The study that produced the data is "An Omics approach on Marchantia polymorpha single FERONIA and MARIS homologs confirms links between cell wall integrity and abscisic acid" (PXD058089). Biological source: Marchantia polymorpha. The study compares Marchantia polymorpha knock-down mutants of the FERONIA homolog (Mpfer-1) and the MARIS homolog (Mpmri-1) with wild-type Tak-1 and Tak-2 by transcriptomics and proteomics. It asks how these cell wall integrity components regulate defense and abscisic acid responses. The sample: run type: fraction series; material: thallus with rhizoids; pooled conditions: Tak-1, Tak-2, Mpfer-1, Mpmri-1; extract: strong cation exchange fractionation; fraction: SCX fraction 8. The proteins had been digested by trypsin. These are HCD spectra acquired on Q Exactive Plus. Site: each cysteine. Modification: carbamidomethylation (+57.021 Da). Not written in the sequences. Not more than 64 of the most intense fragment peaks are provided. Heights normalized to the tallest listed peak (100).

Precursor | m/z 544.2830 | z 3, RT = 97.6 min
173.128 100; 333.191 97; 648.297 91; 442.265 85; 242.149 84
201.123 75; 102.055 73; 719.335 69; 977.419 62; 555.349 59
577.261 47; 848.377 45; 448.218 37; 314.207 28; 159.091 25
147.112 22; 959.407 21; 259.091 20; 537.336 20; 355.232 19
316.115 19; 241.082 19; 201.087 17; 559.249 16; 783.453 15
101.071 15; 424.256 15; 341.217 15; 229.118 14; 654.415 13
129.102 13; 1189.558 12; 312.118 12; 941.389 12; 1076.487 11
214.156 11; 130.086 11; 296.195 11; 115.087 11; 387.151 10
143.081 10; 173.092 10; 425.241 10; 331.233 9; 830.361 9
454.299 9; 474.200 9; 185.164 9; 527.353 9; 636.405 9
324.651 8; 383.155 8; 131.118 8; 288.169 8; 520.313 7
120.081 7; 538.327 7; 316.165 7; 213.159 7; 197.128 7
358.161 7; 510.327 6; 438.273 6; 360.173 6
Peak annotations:
m/z 173.13: a2
m/z 333.19: y2
m/z 648.30: y5
m/z 442.27: b4
m/z 242.15: int. LQ
m/z 201.12: b2
m/z 102.06: imm. E
m/z 719.34: y6
m/z 977.42: y8
m/z 555.35: b5
m/z 577.26: y4
m/z 848.38: y7
m/z 448.22: y3
m/z 314.21: b3
m/z 159.09: imm. W
m/z 147.11: y1
m/z 959.41: y8-H2O
m/z 259.09: int. EE
m/z 537.34: b5-H2O
m/z 355.23: int. LQI
m/z 316.12: int. AED
m/z 241.08: int. EE-H2O
m/z 201.09: int. EA
m/z 559.25: y4-H2O
m/z 783.45: b7
m/z 101.07: imm. Q
m/z 424.26: b4-H2O
m/z 341.22: int. VLQ
m/z 229.12: int. VE
m/z 654.42: b6
m/z 129.10: y1-H2O
m/z 1076.49: y9
m/z 214.16: int. LQ-CO
m/z 130.09: y1-NH3
m/z 296.20: b3-H2O
m/z 115.09: int. AA-CO
m/z 387.15: int. AAED
m/z 143.08: int. AA
m/z 173.09: int. EA-CO
m/z 425.24: b4-NH3
m/z 830.36: y7-H2O
m/z 454.30: int. VLQI
m/z 185.16: int. VL-CO
m/z 527.35: a5
m/z 636.41: b6-H2O
m/z 324.65: y5 2+
m/z 538.33: b5-NH3
m/z 316.17: y2-NH3
m/z 213.16: int. VL
m/z 358.16: int. VEE
m/z 360.17: y6 2+
Leading candidate: TVLQIVEEAAEDWK, probability 99%
Modified residues: none
Molecular formula: C73H115N17O25
Calculated mass: 1629.8250 Da
Precursor mass error: +1.3 ppm
Explained intensity: 93%
Cleavages seen: 12 of 13
Neutral mass: 1629.827 Da
Order not shown by the fragments: T1-V2